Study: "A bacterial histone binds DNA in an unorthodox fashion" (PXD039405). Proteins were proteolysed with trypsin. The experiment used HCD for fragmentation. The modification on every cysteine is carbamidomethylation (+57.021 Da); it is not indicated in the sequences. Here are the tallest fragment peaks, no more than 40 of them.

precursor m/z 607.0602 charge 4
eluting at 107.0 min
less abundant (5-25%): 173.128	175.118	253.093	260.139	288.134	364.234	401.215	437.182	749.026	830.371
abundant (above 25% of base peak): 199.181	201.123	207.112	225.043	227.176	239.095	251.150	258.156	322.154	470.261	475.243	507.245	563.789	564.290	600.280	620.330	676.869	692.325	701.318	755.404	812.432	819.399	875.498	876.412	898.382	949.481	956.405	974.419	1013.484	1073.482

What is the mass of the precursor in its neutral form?
Multiplying (m/z − 1.00728) by 4 gives a neutral mass of 2424.212 Da.

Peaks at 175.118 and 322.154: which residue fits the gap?
The gap comes to 147.036. The residue that fits is methionine (M) with oxidation, residue mass 147.035.

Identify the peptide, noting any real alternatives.
SFIHDTESGVLILHGPTALDM[Oxidation]R
Reliability: 99%

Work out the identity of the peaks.
175.118: y1
199.181: int. LI-CO
207.112: a2
227.176: int. LI
251.150: int. IH
253.093: int. HD
258.156: y2-CH4SO
322.154: y2
364.234: int. ILH
437.182: y3
475.243: y9-CH4SO++
507.245: y9++
563.789: y10++
564.290: y10++ isotope
600.280: b5
620.330: y11++
676.869: y12++
701.318: b6
755.404: y7-CH4SO
819.399: y7
830.371: b7
876.412: y8
949.481: y9-CH4SO
956.405: b9-H2O
974.419: b9
1013.484: y9
1073.482: b10